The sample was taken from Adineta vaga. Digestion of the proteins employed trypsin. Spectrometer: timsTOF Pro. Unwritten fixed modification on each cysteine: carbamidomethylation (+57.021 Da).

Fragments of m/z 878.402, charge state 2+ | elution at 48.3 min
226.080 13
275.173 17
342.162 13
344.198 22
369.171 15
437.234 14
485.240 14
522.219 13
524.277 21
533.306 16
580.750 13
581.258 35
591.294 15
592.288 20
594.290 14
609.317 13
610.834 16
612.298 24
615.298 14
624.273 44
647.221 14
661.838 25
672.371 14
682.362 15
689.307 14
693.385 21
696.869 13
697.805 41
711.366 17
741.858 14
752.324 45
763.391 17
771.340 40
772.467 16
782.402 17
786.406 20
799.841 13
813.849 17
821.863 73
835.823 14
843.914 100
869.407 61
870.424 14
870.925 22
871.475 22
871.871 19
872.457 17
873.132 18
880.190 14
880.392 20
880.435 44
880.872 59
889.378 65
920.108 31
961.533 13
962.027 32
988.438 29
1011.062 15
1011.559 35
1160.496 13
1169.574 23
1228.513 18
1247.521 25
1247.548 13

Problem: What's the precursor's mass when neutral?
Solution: 1754.789 Da, calculated as (m/z − 1.00728) × 2.

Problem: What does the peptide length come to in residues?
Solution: A total of 15 residues.

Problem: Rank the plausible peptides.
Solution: ITFFSGDVHCCGISR [99%]

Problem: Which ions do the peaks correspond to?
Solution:
b3-H2O: 344.198
y10++: 580.750
y5: 592.288
y11++: 624.273
y12++: 697.805
y6: 752.324
y13++: 771.340
y14++: 821.863
prec-H2O++: 869.407
y7: 889.378
y8: 988.438
y10: 1160.496
y11: 1247.521

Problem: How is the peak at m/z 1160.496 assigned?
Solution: m/z 1160.496 is y10: the last 10 residues (GDVHCCGISR), charge 1+.